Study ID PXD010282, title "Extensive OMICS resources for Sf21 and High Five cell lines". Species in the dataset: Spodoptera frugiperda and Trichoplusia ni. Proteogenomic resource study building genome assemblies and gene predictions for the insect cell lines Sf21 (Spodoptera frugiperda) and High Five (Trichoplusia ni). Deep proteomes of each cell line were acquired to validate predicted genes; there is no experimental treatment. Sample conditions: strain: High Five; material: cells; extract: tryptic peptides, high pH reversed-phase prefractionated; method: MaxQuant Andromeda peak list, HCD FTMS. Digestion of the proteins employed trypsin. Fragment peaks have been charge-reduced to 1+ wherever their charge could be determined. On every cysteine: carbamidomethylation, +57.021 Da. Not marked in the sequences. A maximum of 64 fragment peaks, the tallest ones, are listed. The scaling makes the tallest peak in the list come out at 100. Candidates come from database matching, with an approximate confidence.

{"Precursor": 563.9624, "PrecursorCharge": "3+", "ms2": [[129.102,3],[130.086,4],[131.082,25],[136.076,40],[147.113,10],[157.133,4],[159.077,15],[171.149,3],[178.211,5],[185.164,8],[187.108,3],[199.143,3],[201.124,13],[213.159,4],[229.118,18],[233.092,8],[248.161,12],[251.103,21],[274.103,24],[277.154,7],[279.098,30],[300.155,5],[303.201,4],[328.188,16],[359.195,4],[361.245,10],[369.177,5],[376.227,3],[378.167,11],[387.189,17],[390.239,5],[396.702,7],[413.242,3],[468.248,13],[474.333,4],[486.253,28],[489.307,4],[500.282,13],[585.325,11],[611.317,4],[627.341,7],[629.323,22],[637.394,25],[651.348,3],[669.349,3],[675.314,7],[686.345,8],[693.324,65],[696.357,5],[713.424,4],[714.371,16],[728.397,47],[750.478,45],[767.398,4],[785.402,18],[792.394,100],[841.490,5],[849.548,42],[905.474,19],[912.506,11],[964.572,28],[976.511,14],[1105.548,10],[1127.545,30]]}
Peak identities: {"147.113": "y(1)", "303.201": "y(3)", "693.324": "y(6)", "792.394": "y(7)", "396.702": "y(7)++", "905.474": "y(8)", "976.511": "y(9)", "1105.548": "y(10)", "159.077": "b(2)", "274.103": "b(3)", "387.189": "b(4)", "486.253": "b(5)", "585.325": "b(6)", "714.371": "b(7)", "785.402": "b(8)", "129.102": "y(1)-H2O", "130.086": "y(1)-NH3", "500.282": "y(5)-CH4SO", "629.323": "y(6)-CH4SO", "675.314": "y(6)-H2O", "728.397": "y(7)-CH4SO", "369.177": "b(4)-H2O", "468.248": "b(5)-H2O", "696.357": "b(7)-H2O", "767.398": "b(8)-H2O", "131.082": "a(2)", "359.195": "a(4)", "171.149": "VV-CO internal", "185.164": "LV-CO internal", "199.143": "VV internal", "201.124": "DL-CO internal", "213.159": "LV internal", "229.118": "DL internal", "300.155": "ADL internal", "328.188": "DLV internal", "413.242": "VEAI internal"}
Hits:
  SADLVVEAIVENM[+15.9949]GVK, 0.99
Chemical formula: C72H124N18O26S; Calculated monoisotopic mass: 1688.8655 Da; Precursor mass error: -0.1 ppm; Share of listed intensity explained: 60%; Bond coverage: 11 of 15; Protein: Hydroxyacyl-coenzyme A dehydrogenase, mitochondrial (LOC113503789, A0A7E5WNH9); Position in protein: 109-124; Observed mass: 1688.865 Da; Residues whose order the peaks leave open: S1-A2, E11-M13, G14-V15